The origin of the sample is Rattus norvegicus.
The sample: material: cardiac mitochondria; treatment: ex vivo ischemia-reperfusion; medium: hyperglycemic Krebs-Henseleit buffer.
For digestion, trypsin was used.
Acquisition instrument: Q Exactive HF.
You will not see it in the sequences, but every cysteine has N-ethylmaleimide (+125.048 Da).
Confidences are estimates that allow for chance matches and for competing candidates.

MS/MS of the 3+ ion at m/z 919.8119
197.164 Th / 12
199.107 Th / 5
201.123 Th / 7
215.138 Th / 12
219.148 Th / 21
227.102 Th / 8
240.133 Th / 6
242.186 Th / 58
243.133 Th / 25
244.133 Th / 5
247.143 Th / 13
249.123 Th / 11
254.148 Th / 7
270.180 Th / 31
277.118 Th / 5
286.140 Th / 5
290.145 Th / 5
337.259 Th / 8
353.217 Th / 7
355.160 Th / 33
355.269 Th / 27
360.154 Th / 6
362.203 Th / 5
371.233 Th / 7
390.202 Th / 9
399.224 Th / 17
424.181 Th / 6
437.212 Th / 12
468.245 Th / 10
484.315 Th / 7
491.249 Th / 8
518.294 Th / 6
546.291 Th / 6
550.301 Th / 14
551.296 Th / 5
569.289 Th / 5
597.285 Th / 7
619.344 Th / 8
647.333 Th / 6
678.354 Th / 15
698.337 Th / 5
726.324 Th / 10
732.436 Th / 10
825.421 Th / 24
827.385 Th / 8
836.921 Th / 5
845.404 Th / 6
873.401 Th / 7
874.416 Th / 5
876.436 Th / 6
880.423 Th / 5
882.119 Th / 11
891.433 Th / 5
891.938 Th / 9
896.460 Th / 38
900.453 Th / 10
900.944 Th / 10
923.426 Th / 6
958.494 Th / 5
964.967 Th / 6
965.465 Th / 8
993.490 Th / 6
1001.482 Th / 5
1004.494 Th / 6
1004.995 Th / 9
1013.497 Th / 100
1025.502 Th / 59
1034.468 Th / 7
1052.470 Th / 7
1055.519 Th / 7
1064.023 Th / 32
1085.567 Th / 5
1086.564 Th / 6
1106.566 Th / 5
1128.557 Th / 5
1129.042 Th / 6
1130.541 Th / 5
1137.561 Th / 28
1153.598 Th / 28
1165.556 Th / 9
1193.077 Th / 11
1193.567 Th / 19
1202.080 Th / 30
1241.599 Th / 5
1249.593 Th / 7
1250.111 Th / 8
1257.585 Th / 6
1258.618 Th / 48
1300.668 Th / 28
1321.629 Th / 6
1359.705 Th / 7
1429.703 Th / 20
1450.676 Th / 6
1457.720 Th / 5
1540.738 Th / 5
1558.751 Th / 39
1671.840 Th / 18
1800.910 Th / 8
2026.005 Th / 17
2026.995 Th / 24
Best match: IKIEFTPEQIEEFKEAFQLFDR
Estimated probability: 0.99
Next best: none
Monoisotopic mass: 2756.4061 Da | Intensity explained: 74% | Bond coverage: 20 of 21 | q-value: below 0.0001 | Protein's organism: Rattus norvegicus
Marked peaks: y(16)(2+) (1013.50), y(8) (1025.50), b(2) (242.19), y(20)(2+) (1258.62), y(12) (1558.75), y(7) (896.46), PEQ internal (355.16), y(17)(2+) (1064.02), y(19)(2+) (1202.08), y(9) (1153.60), y(18)(2+) (1137.56), y(10) (1300.67), b(3) (355.27), IE internal (243.13), y(16) M+1 (2027.00), y(6) (825.42), y(11) (1429.70), y(19)-NH3(2+) (1193.57), y(13) (1671.84), y(16) (2026.01), y(5) (678.35), y(4) (550.30), IE-CO internal (215.14), y(3) (437.21), y(19)-H2O(2+) (1193.08), y(21)(3+) (882.12), FT internal (249.12), PEQI internal (468.25), y(14)(2+) (900.45), b(6) (732.44), PEQIEE internal (726.32), y(16)-NH3(2+) (1005.00), IEF internal (390.20), y(14)-NH3(2+) (891.94), PE internal (227.10), y(20)-NH3(2+) (1250.11), IEFT internal (491.25), b(3)-H2O (337.26), y(15)(2+) M+1 (965.47), PEQIE internal (597.29), b(4) (484.32), y(17)-NH3(2+) (1055.52), y(20)-H2O(2+) (1249.59), KIEF internal (518.29), b(9) (1086.56), y(18)-NH3(2+) (1129.04), y(16)-H2O(2+) (1004.49), y(15)(2+) (964.97), y(18)-H2O(2+) (1128.56), y(2) (290.15), TP internal (199.11), EF internal (277.12), y(12)-H2O (1540.74), y(14)-H2O(2+) (891.43), b(16)-NH3(2+) (958.49)